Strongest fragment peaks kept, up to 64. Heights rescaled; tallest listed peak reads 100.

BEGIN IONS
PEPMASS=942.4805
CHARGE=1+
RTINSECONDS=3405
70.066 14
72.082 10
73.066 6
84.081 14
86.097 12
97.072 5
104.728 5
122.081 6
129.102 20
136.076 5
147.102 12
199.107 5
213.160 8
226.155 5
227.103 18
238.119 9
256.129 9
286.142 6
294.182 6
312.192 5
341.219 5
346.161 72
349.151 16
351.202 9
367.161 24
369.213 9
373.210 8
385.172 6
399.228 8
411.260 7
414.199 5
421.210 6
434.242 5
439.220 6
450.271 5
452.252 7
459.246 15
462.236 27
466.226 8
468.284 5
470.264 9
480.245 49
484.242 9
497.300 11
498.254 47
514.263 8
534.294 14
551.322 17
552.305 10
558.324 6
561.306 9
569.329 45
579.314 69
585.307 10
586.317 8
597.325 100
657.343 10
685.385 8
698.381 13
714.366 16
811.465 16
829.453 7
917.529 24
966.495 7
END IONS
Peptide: VEGPTLPET, probability 99%
PTMs: none | Cleavages seen: 4 of 8 | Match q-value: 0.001 | Protein's organism: Homo sapiens | Measured neutral mass: 941.473 Da
Marked peaks:
immonium P	70.066
immonium V	72.082
immonium L/I	86.097
internal-GPT-H2O	238.119
internal-GPT	256.129
b3	286.142
internal-PTL-H2O	294.182
internal-PTL	312.192
y3	346.161
internal-GPTL	369.213
internal-EGPT	385.172
y4	459.246
b5-H2O	466.226
b5	484.242
a6	569.329
b6-H2O	579.314
b6	597.325
y6	657.343
y7	714.366

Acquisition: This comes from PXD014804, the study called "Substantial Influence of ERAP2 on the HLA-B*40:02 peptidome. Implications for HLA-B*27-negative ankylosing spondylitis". organism=Homo sapiens. The sample: strain: HMy2.C1R transfected with HLA-B*40:02; material: B lymphoblastoid cells; extract: HLA class I-bound peptides (W6/32 immunoaffinity, acid elution). The experiment did not involve protease digestion of the sample. Spectra were recorded on Q Exactive using HCD fragmentation.